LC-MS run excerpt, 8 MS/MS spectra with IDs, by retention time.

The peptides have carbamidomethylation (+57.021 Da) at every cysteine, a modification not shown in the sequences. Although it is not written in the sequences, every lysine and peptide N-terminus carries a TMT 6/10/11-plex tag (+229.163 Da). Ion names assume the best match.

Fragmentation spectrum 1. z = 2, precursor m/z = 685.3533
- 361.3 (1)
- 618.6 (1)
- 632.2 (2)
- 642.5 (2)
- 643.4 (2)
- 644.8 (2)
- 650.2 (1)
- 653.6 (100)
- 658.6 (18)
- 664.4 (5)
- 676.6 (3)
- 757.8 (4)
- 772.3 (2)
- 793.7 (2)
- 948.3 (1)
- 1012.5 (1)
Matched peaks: 676.6 (precursor-H2O^2+)
Assignment: QGVEEM[+15.9949]LYR (fairly high)
Chemical formula: C56[13C]4H97N14[15N]O19S
Error: +0.7 ppm
Measured neutral mass: 1368.692 Da

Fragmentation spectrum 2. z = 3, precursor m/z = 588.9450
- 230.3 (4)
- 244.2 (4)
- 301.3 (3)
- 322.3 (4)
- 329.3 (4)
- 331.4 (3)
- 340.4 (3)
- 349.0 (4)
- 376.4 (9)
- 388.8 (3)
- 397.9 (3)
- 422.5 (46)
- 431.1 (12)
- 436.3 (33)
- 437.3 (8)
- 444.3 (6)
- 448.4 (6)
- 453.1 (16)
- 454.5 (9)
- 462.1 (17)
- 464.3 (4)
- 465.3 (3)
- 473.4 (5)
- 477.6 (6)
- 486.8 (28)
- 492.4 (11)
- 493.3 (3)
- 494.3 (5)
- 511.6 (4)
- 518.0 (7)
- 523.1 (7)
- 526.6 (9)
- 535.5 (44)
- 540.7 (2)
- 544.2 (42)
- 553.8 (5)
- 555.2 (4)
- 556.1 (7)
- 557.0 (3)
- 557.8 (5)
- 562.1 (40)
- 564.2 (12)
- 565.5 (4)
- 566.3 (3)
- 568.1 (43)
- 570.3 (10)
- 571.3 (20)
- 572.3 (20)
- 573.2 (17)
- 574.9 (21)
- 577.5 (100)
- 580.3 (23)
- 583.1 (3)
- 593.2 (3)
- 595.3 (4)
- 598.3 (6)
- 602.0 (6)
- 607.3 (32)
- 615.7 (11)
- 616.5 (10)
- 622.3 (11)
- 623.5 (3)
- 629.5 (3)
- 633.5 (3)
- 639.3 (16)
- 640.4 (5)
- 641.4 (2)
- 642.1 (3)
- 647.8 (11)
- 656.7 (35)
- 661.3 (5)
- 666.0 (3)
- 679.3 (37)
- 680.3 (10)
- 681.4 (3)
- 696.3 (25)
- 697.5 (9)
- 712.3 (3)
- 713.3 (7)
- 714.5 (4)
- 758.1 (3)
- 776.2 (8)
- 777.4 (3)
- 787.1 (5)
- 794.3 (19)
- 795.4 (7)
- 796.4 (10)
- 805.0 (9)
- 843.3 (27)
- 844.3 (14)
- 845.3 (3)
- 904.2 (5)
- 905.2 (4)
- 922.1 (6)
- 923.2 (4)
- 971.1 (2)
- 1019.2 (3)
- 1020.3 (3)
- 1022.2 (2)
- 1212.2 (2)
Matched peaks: 436.3 (y3); 622.3 (y5); 679.3 (y6); 794.3 (y7); 462.1 (y8^2+); 535.5 (y9^2+); 564.2 (y10^2+); 329.3 (b1); 492.4 (b2); 639.3 (b3); 696.3 (b4); 843.3 (b5); 544.2 (b7^2+); 572.3 (b8^2+); 615.7 (b9^2+); 301.3 (a1); 464.3 (a2); 437.3 (y3 iso1); 493.3 (b2 iso1); 623.5 (y5 iso1); 640.4 (b3 iso1); 680.3 (y6 iso1); 697.5 (b4 iso1); 795.4 (y7 iso1); 844.3 (b5 iso1)
Assignment: VYFGM[+15.9949]QDGSVNM[+15.9949]R (high)
Chemical formula: C72[13C]4H118N19[15N]O24S2
Error: -2.4 ppm
Measured neutral mass: 1763.813 Da

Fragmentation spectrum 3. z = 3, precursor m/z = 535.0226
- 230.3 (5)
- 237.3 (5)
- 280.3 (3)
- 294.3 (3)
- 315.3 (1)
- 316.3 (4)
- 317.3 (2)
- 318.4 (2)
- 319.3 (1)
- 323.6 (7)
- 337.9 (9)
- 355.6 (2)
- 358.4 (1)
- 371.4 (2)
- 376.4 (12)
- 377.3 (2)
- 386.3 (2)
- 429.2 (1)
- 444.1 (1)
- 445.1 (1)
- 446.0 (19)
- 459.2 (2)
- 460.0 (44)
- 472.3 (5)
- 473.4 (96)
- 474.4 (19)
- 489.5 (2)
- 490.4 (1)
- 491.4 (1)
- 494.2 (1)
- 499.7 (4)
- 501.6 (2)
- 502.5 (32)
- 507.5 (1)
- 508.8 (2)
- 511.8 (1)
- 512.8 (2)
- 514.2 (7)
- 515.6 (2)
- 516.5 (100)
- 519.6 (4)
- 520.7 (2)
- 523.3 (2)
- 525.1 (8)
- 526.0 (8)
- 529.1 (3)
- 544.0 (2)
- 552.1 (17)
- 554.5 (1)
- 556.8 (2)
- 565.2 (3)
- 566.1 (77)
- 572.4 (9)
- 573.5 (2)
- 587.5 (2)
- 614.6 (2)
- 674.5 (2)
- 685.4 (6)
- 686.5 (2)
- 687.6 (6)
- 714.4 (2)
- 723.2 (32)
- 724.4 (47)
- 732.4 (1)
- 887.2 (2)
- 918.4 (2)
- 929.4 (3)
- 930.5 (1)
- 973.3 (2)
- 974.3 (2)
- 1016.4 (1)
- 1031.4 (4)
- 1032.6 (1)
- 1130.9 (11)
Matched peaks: 376.4 (y1); 473.4 (y2); 237.3 (y2^2+); 572.4 (y3); 685.4 (y4); 508.8 (y7^2+); 587.5 (b1); 294.3 (b1^2+); 674.5 (b2); 337.9 (b2^2+); 460.0 (b4^2+); 516.5 (b5^2+); 1130.9 (b6); 566.1 (b6^2+); 614.6 (b7^2+); 377.3 (y1 iso1); 474.4 (y2 iso1); 573.5 (y3 iso1); 686.5 (y4 iso1)
Assignment: KSPFLVPK (high)
Chemical formula: C69[13C]12H134N13[15N]3O16
Error: -1.1 ppm
Measured neutral mass: 1602.046 Da

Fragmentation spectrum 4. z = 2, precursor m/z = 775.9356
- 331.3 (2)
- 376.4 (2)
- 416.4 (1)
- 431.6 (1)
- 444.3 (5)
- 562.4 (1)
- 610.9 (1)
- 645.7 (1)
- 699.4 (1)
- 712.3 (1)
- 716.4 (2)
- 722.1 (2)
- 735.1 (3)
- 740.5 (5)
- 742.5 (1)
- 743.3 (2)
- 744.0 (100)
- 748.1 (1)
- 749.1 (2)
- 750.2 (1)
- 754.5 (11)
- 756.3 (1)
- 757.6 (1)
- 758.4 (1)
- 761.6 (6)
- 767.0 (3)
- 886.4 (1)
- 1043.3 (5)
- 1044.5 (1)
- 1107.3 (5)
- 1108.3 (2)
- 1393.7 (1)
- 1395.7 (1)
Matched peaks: 562.4 (y2); 331.3 (b1); 444.3 (b2); 754.5 (b5-NH3); 767.0 (precursor-H2O^2+)
Assignment: TLPTEAM[+15.9949]WK (fairly high)
Chemical formula: C65[13C]8H117N13[15N]2O19S
Error: -0.9 ppm
Measured neutral mass: 1549.857 Da

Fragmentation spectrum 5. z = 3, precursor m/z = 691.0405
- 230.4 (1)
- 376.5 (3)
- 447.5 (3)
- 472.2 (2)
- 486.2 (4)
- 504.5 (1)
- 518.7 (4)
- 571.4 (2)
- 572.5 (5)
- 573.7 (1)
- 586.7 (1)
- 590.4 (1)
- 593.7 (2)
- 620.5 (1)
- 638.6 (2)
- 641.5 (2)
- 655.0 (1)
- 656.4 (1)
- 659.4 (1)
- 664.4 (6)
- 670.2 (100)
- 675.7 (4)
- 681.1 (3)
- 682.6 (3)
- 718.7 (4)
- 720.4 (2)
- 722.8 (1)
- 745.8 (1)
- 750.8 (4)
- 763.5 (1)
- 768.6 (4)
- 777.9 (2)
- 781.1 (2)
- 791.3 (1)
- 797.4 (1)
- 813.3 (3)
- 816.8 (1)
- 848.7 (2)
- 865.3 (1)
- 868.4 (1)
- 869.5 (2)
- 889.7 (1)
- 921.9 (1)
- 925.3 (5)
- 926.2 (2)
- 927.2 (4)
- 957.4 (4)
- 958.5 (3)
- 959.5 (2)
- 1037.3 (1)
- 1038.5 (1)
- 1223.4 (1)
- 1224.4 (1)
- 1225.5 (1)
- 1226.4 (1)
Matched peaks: 376.5 (y1); 447.5 (y2); 518.7 (y3); 768.6 (y5); 750.8 (y10^2+); 572.5 (b3); 486.2 (b6^2+); 813.3 (b11^2+)
Assignment: LNDRIEM[+15.9949]WSYAAK (fairly high)
Chemical formula: C87[13C]8H149N21[15N]2O26S
Error: +1.1 ppm
Measured neutral mass: 2070.100 Da

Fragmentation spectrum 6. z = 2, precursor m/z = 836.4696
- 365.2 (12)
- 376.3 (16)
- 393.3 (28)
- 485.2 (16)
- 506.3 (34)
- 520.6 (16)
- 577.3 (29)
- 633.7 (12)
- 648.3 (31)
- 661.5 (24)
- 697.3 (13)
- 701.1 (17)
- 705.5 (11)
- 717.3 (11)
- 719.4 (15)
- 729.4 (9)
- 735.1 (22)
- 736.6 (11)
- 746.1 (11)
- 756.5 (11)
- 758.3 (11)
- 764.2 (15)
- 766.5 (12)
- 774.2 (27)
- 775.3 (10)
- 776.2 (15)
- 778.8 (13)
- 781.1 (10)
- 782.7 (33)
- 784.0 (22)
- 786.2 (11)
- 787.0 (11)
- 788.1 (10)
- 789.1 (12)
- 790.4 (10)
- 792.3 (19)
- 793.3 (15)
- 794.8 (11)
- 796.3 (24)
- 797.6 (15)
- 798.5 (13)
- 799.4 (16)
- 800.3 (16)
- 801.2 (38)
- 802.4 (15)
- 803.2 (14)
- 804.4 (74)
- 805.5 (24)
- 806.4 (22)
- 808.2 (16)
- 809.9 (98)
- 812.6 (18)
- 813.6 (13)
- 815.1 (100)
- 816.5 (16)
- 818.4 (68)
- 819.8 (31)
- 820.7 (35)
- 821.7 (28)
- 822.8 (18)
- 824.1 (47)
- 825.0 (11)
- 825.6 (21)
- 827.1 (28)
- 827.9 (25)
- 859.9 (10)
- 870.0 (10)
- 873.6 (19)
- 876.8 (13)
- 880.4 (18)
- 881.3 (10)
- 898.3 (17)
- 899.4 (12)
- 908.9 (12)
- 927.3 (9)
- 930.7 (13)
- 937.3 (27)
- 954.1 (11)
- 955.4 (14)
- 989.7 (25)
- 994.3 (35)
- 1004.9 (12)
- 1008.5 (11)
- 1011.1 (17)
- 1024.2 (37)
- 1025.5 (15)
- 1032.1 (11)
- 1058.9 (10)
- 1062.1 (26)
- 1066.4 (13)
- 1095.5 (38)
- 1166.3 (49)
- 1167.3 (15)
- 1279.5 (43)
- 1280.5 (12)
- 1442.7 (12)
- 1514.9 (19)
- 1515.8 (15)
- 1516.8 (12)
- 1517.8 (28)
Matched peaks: 774.2 (y7); 937.3 (y8); 1024.2 (y9); 1095.5 (y10); 1166.3 (y11); 1279.5 (y12); 506.3 (b2); 577.3 (b3); 648.3 (b4); 735.1 (b5); 898.3 (b6); 717.3 (b5-H2O); 880.4 (b6-H2O); 365.2 (a1); 775.3 (y7 iso1); 881.3 (b6-H2O iso1); 899.4 (b6 iso1); 1167.3 (y11 iso1); 1280.5 (y12 iso1)
Assignment: YLAASYISQSLAR (high)
Chemical formula: C73[13C]4H123N18[15N]O22
Error: +3.1 ppm
Measured neutral mass: 1670.925 Da

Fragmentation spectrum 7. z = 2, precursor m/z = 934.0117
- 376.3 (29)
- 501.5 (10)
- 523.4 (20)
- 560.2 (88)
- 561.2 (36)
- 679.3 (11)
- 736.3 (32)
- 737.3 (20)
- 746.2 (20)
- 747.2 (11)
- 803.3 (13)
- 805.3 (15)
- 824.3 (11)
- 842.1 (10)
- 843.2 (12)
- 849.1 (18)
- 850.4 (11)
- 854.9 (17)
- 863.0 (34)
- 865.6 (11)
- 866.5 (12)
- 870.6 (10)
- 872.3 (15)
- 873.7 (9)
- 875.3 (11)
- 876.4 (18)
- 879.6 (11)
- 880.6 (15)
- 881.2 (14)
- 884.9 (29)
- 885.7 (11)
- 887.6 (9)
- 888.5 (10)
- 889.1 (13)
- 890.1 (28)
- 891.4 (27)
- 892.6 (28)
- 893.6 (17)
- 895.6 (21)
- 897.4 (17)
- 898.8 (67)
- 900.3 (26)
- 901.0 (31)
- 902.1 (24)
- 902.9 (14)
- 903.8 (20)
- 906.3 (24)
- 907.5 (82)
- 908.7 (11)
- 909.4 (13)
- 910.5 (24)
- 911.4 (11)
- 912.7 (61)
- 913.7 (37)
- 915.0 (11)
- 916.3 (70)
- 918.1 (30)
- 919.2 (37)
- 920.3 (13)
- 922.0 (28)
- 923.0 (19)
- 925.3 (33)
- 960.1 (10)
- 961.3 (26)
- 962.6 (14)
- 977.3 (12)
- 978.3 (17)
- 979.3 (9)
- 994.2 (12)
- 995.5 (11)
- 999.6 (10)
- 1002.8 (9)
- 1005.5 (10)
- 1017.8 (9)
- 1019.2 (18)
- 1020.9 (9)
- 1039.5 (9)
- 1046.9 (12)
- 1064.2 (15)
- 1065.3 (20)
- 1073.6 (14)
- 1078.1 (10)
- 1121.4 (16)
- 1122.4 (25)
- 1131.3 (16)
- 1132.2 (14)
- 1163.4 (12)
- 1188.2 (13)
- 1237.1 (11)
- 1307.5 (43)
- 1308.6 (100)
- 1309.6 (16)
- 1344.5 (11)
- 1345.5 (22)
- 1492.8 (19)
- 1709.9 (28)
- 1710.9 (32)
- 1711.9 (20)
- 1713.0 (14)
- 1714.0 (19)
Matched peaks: 376.3 (y1); 523.4 (y2); 679.3 (y4); 736.3 (y5); 906.3 (y7); 977.3 (y8); 1121.4 (y10); 1307.5 (y11); 560.2 (b3); 746.2 (b4); 803.3 (b5); 890.1 (b6); 961.3 (b7); 1131.3 (b9); 1344.5 (b12); 872.3 (b6-H2O); 925.3 (precursor-H2O^2+); 561.2 (b3 iso1); 737.3 (y5 iso1); 747.2 (b4 iso1)
Assignment: SQDWGSAGLGGVFK (high)
Chemical formula: C79[13C]8H133N19[15N]2O24
Error: +2.5 ppm
Measured neutral mass: 1866.009 Da

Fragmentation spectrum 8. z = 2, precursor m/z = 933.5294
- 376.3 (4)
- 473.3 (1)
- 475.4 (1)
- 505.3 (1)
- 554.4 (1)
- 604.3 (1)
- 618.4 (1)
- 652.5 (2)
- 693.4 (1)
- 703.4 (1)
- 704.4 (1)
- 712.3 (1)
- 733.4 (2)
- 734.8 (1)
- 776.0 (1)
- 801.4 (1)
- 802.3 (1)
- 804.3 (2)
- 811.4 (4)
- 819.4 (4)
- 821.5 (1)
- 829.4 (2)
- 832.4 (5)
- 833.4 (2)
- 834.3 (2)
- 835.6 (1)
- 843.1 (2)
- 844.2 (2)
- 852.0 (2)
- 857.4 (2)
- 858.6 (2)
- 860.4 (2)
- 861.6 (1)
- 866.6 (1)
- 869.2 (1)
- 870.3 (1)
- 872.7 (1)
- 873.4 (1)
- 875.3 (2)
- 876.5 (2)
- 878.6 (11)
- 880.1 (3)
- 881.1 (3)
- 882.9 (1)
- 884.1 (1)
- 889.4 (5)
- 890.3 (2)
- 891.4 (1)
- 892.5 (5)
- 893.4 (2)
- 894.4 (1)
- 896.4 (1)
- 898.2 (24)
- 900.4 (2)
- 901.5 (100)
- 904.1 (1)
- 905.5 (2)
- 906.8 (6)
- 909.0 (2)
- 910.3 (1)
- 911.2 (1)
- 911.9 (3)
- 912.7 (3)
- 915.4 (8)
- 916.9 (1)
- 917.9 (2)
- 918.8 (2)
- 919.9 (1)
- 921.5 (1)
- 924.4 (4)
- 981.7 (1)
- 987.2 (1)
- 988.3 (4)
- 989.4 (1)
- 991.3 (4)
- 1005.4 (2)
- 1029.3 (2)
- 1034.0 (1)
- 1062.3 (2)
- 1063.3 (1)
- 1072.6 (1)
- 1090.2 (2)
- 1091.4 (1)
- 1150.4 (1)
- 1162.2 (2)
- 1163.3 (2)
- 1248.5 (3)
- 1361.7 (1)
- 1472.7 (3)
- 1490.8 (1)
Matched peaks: 376.3 (y1); 652.5 (y3); 878.6 (y5); 991.3 (y6); 1248.5 (y9); 875.3 (b6); 988.3 (b7); 924.4 (precursor-H2O^2+); 989.4 (b7 iso1)
Assignment: M[+15.9949]QLGTVLPEFEK (fairly high)
Chemical formula: C79[13C]8H142N16[15N]2O24S
Error: +3.7 ppm
Measured neutral mass: 1865.044 Da

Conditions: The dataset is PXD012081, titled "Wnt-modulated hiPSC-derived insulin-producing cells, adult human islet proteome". Sample origin: Homo sapiens. Cells and islets lysed, FASP digestion, TMT 11-plex labelling, offline basic pH reversed-phase fractionation into 12 fractions; nanoLC (Accucore C18, 2.5 h gradient) on Orbitrap Fusion with multi-notch SPS-MS3 quantification. The sample: run type: fraction series; material: hiPSC-derived pancreatic endocrine cells and adult pancreatic islets (mixed in TMT pool); extract: basic pH reversed-phase peptide fraction. The peptides result from digestion with trypsin. Mass spectrometer Orbitrap Fusion, fragmentation CID. Low-resolution MS/MS; allow 0.5 m/z on fragment masses.